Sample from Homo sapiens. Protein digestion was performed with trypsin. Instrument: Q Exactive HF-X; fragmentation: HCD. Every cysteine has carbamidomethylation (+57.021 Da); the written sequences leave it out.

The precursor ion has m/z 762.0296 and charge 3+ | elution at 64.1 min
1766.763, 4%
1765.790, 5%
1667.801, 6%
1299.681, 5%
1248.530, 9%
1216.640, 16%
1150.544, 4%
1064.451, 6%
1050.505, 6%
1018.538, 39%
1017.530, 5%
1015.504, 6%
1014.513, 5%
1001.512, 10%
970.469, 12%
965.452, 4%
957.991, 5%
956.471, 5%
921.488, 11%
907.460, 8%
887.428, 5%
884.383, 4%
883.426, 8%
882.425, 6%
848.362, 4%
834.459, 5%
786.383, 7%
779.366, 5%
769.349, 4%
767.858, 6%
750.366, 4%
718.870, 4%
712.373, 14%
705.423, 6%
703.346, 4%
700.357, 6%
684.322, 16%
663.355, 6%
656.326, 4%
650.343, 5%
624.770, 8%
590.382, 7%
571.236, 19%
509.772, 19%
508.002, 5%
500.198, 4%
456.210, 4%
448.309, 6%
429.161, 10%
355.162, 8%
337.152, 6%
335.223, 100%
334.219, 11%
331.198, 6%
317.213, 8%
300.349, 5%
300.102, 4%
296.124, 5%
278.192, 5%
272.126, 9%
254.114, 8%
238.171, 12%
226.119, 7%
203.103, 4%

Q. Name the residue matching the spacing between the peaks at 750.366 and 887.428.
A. The gap is 137.062, which matches histidine (H), residue mass 137.059.

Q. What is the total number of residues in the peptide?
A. 21 residues.

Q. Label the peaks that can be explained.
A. 203.103: internal TT, 238.171: y2, 254.114: b3-18, 272.126: b3, 317.213: y3-18, 335.223: y3, 355.162: b4-18, 429.161: internal PSED, 448.309: y4, 456.210: b5-18, 500.198: internal PSEDA, 509.772: y10^2, 571.236: internal PSEDAA, 590.382: y6, 624.770: b11-18^2, 650.343: y13-98^2, 718.870: y14-98^2, 750.366: b7, 767.858: y14^2, 834.459: y8, 887.428: b8, 907.460: y17-98^2, 921.488: y9, 956.471: y17^2, 957.991: y18-98^2, 970.469: b9-98, 1001.512: y10-17, 1018.538: y10, 1050.505: y19^2, 1216.640: y12, 1248.530: b11-18, 1299.681: y13-98

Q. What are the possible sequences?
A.
1. SPSTTYLHT[Phospho]PTPSEDAAIPSK[Label:2H(4)], probability 0.99